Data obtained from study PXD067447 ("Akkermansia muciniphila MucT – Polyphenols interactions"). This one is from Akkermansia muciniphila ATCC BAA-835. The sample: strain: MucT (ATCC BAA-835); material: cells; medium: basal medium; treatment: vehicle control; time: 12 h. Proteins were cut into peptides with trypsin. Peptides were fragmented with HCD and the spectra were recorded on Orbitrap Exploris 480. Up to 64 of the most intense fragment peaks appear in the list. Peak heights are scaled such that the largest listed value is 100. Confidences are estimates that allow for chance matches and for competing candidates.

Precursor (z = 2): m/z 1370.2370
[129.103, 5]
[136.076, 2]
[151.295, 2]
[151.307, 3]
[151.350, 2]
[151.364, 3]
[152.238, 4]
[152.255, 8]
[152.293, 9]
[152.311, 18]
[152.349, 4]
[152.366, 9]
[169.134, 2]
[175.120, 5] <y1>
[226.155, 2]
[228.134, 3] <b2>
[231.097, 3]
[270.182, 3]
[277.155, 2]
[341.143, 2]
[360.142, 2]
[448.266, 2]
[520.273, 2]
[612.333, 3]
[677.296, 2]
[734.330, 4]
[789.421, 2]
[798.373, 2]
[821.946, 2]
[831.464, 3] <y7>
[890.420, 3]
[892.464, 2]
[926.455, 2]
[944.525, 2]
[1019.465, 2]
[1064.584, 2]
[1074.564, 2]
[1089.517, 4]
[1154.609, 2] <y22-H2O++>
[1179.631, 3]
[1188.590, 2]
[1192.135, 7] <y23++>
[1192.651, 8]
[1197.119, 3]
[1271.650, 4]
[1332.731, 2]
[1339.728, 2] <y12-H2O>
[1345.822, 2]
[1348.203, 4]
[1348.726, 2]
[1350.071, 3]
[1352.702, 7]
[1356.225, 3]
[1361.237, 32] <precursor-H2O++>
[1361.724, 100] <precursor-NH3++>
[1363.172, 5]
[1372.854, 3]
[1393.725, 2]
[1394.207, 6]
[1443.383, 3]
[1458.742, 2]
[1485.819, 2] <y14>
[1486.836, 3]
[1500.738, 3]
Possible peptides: {"QVEGTINGIGERAGNVALEEVIMALR": "60%"}
Neutral mass: 2738.459 Da